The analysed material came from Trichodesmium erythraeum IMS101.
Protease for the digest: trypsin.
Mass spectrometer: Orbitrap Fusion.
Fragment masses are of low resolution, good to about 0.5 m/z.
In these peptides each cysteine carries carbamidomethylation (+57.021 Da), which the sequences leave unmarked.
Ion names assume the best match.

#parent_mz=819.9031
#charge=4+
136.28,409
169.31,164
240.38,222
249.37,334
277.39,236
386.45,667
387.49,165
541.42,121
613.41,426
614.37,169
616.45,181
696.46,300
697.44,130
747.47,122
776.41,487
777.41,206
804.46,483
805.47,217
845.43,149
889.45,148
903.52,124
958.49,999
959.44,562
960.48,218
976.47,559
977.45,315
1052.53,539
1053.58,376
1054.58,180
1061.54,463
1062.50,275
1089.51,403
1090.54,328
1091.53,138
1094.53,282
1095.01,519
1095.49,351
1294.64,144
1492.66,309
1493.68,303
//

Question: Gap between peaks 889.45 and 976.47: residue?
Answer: Observed 87.02, residue mass 87.03, matched to serine (S).

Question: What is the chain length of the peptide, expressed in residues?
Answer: Its length is 30 residues.

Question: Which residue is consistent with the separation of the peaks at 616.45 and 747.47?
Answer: Spacing 131.02 -> methionine (M), residue mass 131.04.

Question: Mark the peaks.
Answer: 386.45 [y4]; 616.45 [y6]; 747.47 [y7]; 804.46 [y8]; 903.52 [y9]; 1492.66 [y14]; 1095.01 [y21^2]; 613.41 [b5]; 776.41 [b6]; 889.45 [b7]; 976.47 [b8]; 1089.51 [b9]; 958.49 [b8-H2O]; 136.28 [Imm-Y]; 387.49 [y4 M+1]; 614.37 [b5 M+1]; 777.41 [b6 M+1]; 805.47 [y8 M+1]; 959.44 [b8-H2O M+1]; 977.45 [b8 M+1]; 1090.54 [b9 M+1]; 1493.68 [y14 M+1]

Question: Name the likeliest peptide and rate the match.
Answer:
1. DREPDYLSIPAAAFTHPEISYVGMTEPAAK (99%)

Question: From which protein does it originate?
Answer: Dihydrolipoyl dehydrogenase (Tery_3171, Q10ZM5), residues 349 to 378.

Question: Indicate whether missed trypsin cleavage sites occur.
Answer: 1 skipped, after R2.